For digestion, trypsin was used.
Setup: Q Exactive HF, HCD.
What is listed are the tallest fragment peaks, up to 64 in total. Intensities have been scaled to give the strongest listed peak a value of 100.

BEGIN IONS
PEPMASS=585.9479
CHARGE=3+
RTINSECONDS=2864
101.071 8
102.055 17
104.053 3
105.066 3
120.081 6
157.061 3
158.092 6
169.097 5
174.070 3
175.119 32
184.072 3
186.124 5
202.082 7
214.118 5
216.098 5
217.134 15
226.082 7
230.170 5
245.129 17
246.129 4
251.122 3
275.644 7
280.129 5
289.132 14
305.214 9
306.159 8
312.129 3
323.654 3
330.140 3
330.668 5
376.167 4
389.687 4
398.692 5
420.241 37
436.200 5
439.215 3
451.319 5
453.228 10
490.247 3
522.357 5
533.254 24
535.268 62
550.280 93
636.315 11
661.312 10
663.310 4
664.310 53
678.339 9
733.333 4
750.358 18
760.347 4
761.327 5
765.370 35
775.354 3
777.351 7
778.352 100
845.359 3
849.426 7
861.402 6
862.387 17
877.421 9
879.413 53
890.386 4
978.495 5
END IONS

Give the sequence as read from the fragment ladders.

Precursor at m/z 585.9479 and 3+, hence neutral mass 1754.822 Da.

y series from the C-terminal end, starting value H2O + H+ (19.018):
y1 175.119: +156.101 = R
y2 306.159: +131.040 = M
y3 453.228: +147.069 = F
y4 550.280: +97.052 = P
y5 678.339: +128.059 = Q
y6 765.370: +87.031 = S
y7 879.413: +114.043 = N
MH+ - last y ion: 876.42 = an unread stretch

Start at 1.007 (a proton) and follow the b series from the N-terminus:
b1 420.241: +419.234 = D with the terminal +304.21
b2 535.268: +115.027 = D
b3 664.310: +129.042 = E
b4 778.352: +114.042 = N
b5 877.421: +99.069 = V

Peptide matched to the spectrum: [TMTpro]-DDENVNSQPFMR, computed mass 1754.822 Da.

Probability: 99%
Annotated peaks: imm Q at 101.071; imm E at 102.055; imm M at 104.053; imm F at 120.081; y1-NH3 at 158.092; y1 at 175.119; int(NS-H2O) at 184.072; int(NV-CO) at 186.124; int(NS) at 202.082; int(NV) at 214.118; int(SQ) at 216.098; int(PF-CO) at 217.134; int(PF) at 245.129; y4++ at 275.644; y2-NH3 at 289.132; cleaved tag at 305.214; y2 at 306.159; int(NSQ-H2O) at 312.129; int(NSQ) at 330.140; int(PFM) at 376.167; b1 at 420.241; y3-NH3 at 436.200; y3 at 453.228; y4-NH3 at 533.254; b2 at 535.268; y4 at 550.280; a3 at 636.315; y5-NH3 at 661.312; b3 at 664.310; y5 at 678.339; a4 at 750.358; b4-H2O at 760.347; b4-NH3 at 761.327; y6 at 765.370; b4 at 778.352; a5 at 849.426; y7-H2O at 861.402; y7-NH3 at 862.387; b5 at 877.421; y7 at 879.413